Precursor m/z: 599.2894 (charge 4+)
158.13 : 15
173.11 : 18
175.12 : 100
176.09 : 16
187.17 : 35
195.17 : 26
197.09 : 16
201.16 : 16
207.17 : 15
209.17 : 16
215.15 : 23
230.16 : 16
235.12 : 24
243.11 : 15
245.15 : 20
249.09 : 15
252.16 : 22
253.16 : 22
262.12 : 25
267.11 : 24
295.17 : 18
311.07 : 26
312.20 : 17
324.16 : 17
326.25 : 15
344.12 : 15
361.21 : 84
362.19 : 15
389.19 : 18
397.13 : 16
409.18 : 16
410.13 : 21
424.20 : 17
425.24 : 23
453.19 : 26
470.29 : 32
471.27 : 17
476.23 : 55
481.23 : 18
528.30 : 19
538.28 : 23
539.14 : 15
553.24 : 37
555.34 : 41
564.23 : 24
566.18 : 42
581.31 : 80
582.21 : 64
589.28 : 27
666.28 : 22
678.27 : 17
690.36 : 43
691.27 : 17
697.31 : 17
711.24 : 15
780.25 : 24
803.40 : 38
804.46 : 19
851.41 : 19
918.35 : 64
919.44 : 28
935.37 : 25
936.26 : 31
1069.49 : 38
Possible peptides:
  LEEHGMTQLGENHDITLDVSR (99%)
Molecular formula: C99H160N30O37S | Theoretical neutral mass: 2393.1281 Da | Mass error: +0.1 ppm | Cleavages seen: 13 of 20 | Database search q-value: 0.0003 | From protein: NADPH-dependent aldehyde reductase YqhD (yqhD, Q46856) | Residues: 360-380 | Species: Escherichia coli | Neutral mass: 2393.128 Da | Stretches of unproven order: L1-E2, E3-G5, T7-L9, G10-N12
Ion assignments: y1 = 175.12, a2 = 215.15, b2 = 243.11, y2 = 262.12, y5^2+ = 295.17, a3 = 344.12, y3 = 361.21, y3 13C = 362.19, y4 = 476.23, a4 = 481.23, y9^2+ = 528.30, a5 = 538.28, b5 = 566.18, y5 = 589.28, y12^2+ = 678.27, y6 = 690.36, y6 13C = 691.27, b6 = 697.31, y7 = 803.40, y7 13C = 804.46, y8 = 918.35, y8 13C = 919.44

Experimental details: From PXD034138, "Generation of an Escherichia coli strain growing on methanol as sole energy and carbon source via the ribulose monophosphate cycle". Species: Escherichia coli. Conditions of this sample: material: cells. Proteins were cut into peptides with trypsin. Tandem mass spectra were obtained on Orbitrap Fusion Lumos. Fragment m/z values are accurate only to about 0.5.